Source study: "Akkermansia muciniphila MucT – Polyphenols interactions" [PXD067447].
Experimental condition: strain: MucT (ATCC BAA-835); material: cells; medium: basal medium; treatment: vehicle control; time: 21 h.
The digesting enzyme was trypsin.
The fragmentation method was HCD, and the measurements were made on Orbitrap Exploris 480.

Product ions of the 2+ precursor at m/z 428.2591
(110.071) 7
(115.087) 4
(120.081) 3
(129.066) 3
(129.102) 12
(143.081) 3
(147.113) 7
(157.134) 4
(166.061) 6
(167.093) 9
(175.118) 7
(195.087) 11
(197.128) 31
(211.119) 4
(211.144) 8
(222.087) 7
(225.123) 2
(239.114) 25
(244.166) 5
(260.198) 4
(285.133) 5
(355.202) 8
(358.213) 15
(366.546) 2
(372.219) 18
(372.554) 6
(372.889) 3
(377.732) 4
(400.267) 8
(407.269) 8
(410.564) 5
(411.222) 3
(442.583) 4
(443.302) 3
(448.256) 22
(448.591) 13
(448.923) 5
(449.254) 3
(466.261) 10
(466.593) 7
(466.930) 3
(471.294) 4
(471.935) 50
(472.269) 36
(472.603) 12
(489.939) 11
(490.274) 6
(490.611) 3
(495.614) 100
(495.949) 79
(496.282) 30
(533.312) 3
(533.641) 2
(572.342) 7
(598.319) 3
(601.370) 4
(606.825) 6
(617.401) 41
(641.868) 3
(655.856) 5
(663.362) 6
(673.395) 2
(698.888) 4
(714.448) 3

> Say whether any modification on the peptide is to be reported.
Nope.

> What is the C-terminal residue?
Lysine (K)

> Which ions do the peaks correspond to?
y1 at 147.11; y2 at 260.20; y3 at 407.27; y5 at 617.40; y6++ at 377.73; b2 at 239.11; b4 at 449.25; b6++ at 355.20; y1-H2O at 129.10; a2 at 211.12; H immonium at 110.07; F immonium at 120.08

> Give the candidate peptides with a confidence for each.
THPLFLK
Confidence: confident

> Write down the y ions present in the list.
y1, y2, y3, y5 and y6.

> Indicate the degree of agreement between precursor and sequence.
theoretical_mz=428.2580; error=+2.6 ppm.